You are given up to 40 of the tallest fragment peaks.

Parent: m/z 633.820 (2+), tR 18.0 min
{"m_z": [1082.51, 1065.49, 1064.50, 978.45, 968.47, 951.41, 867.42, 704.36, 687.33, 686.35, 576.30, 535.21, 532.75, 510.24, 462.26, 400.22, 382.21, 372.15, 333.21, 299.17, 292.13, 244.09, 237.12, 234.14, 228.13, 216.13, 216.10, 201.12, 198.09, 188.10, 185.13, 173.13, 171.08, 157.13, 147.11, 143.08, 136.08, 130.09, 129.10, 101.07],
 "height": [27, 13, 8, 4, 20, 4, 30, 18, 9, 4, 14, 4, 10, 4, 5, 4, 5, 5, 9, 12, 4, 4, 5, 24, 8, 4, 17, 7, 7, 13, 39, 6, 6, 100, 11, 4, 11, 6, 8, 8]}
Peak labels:
m/z 147.11: y1 +K
m/z 234.14: y2 +S
m/z 333.21: y3 +V
m/z 462.26: y4 +E
m/z 576.30: y5 +N
m/z 704.36: y6 +Q
m/z 867.42: y7 +Y
m/z 968.47: y8 +T
m/z 1082.51: y9 +N
m/z 185.13: b2 +AL
m/z 299.17: b3 +N
m/z 400.22: b4 +T
m/z 129.10: y1-H2O
m/z 130.09: y1-NH3
m/z 216.13: y2-H2O
m/z 686.35: y6-H2O
m/z 687.33: y6-NH3
m/z 1064.50: y9-H2O
m/z 1065.49: y9-NH3
m/z 532.75: y9-H2O²⁺
m/z 382.21: b4-H2O
m/z 157.13: a2
m/z 188.10: NT-CO internal
m/z 198.09: NT-H2O internal
m/z 216.10: NT internal
m/z 228.13: LN internal
m/z 244.09: NE internal
m/z 292.13: YQ internal
m/z 372.15: QNE internal
m/z 535.21: YQNE internal
m/z 101.07: imm(Q)
m/z 136.08: imm(Y)
Call: ALNTYQNEVSK
Est. probability: 99%
Not ruled out: none in contention
PTMs: none
Theoretical neutral mass: 1265.6252 Da
Explained intensity: 92%
Cleavages seen: 9 of 10
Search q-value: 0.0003
Precursor neutral mass: 1265.625 Da

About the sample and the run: For digestion, trypsin was used. Data were collected with HCD fragmentation on Q Exactive HF.